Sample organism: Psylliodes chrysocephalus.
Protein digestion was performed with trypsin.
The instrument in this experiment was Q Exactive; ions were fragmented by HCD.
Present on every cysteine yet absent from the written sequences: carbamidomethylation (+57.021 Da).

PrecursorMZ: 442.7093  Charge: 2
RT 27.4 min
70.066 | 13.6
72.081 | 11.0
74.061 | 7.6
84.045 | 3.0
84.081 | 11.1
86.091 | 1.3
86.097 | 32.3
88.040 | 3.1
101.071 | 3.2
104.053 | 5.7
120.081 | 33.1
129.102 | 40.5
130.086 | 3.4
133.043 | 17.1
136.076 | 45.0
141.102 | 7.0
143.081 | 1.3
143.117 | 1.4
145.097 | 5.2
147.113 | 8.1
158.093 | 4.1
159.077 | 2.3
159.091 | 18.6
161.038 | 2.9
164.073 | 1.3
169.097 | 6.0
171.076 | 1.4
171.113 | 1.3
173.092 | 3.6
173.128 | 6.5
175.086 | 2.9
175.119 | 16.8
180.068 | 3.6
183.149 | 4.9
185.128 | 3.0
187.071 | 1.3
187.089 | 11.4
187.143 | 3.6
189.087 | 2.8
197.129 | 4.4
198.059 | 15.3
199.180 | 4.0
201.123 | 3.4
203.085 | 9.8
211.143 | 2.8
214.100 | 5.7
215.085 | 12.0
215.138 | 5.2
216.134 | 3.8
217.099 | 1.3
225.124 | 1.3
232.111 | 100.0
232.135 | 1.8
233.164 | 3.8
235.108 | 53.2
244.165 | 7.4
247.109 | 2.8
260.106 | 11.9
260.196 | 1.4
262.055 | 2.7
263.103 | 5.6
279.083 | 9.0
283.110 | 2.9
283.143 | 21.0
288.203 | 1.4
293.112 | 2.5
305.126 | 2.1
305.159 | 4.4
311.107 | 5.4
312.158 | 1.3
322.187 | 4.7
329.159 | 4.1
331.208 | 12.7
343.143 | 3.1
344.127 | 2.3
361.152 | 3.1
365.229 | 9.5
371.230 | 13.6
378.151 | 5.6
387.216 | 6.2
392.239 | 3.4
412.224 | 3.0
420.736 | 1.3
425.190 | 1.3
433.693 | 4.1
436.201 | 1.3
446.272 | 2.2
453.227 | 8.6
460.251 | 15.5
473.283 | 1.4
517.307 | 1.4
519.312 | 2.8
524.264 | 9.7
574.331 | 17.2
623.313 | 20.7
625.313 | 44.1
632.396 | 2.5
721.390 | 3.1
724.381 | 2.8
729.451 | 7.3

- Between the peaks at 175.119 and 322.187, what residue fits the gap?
  That is a gap of 147.068, so it matches phenylalanine (F) (residue mass 147.068).

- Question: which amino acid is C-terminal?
  Arginine [R].

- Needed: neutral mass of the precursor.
  Result 883.404 Da; calc: (m/z − 1.00728) × 2.

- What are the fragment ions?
  72.08 -> imm. V; 74.06 -> imm. T; 104.05 -> imm. M; 120.08 -> imm. F; 133.04 -> a(1); 158.09 -> y(1)-17; 175.12 -> y(1); 232.11 -> a(2); 260.11 -> b(2); 305.16 -> y(2)-17; 322.19 -> y(2); 343.14 -> b(3)-18; 361.15 -> b(3); 436.20 -> y(3)-17; 453.23 -> y(3); 524.26 -> y(4); 625.31 -> y(5); 724.38 -> y(6)

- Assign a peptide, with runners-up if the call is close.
  CVTAMFR
Conf.: almost certain

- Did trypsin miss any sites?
  None present.

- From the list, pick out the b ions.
  b2 and b3.

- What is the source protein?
  LIM zinc-binding domain-containing protein (PSYICH_LOCUS10856, A0A9P0GD05), residues 210 to 216.

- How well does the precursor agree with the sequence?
  Referenced to the computed m/z of 442.7095, the error is -0.4 ppm.